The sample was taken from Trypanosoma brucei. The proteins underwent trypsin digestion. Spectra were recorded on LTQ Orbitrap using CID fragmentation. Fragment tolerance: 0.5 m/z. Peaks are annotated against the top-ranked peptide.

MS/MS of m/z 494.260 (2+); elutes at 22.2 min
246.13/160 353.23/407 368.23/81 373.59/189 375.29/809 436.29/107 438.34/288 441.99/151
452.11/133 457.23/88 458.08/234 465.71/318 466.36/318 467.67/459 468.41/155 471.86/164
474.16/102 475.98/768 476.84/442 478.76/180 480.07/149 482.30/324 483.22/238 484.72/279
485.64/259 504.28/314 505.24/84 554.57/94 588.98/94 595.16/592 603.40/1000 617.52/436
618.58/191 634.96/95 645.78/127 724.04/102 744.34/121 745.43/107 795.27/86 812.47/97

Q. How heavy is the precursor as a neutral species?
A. The value is 986.505 Da, the product of (m/z − 1.00728) and 2.

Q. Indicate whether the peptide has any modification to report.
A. None to report.

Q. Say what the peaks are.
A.
246.13 → y2
353.23 → b3-H2O
375.29 → y3
466.36 → b4-H2O
504.28 → y4
505.24 → y4 13C
617.52 → y5
618.58 → y5 13C

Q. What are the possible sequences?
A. EIQLEEAR
Posterior probability: 0.99

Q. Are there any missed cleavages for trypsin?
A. Zero missed sites.

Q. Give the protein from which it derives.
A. Valosin-containing protein homolog (Tb10.70.1190, Q38B27), residues 693 to 700.

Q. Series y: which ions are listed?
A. y2, y3, y4 and y5.